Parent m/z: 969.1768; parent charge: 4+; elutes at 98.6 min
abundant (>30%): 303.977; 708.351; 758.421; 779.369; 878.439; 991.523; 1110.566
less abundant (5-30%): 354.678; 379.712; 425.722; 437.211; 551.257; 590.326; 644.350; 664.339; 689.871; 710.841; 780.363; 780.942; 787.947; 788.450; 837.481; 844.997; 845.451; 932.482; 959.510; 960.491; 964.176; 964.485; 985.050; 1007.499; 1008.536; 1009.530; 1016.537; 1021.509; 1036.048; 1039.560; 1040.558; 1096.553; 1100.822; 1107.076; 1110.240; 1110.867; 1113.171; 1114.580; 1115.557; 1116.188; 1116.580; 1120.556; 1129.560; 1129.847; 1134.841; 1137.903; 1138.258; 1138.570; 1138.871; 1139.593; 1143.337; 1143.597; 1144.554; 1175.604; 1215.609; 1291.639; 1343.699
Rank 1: SIEDLPEWNFDGSSTYQAEGSNSDM(+15.99)YLIPAAM(+15.99)FR
Confidence: toss-up, 60%
Observed mass: 3872.678 Da
Peak identities:
* 708.351 = y6
* 644.350 = y6-CH4SO
* 354.678 = y6 2+

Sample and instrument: The sample analysed here came from Danio rerio. Sample details: material: photoreceptor outer segments (retina); genotype: bbs1 knockout; time: adult, 5 months; extract: sucrose gradient enriched outer segments. The proteins had been digested by trypsin. Setup: Q Exactive HF, HCD.